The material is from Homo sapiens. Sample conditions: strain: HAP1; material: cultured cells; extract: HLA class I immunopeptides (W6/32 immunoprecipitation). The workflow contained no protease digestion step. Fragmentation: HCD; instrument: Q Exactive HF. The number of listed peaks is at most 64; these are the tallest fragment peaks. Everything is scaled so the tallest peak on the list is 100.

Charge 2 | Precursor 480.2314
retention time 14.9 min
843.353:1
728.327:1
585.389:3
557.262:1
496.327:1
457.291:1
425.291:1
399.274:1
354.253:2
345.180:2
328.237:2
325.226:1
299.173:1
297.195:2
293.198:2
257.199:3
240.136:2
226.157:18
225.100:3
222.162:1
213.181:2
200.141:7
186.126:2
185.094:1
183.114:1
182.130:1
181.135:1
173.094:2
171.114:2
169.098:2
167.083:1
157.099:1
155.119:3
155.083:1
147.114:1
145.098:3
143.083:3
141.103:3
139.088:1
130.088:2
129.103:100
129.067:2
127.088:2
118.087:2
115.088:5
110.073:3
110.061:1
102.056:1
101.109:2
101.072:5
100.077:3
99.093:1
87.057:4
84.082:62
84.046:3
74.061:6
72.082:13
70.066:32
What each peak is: 84.082 (Imm-K-NH3), 70.066 (Imm-P), 72.082 (Imm-V), 87.057 (Imm-N), 84.046 (Imm-E-H2O), 100.077 (y1-H2O), 118.087 (y1), 101.109 (a1), 240.136 (b2-H2O), 345.180 (b3), 557.262 (b5), 728.327 (b7), 102.056 (Imm-E)
Call: KESPDGNNV
Confidence: 0.98
Mods: none | Calculated mass: 958.4356 Da | Cleavages seen: 4 of 8 | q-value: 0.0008 | Neutral mass: 958.448 Da | Residues whose order the peaks leave open: K1-S3, P4-D5, G6-N7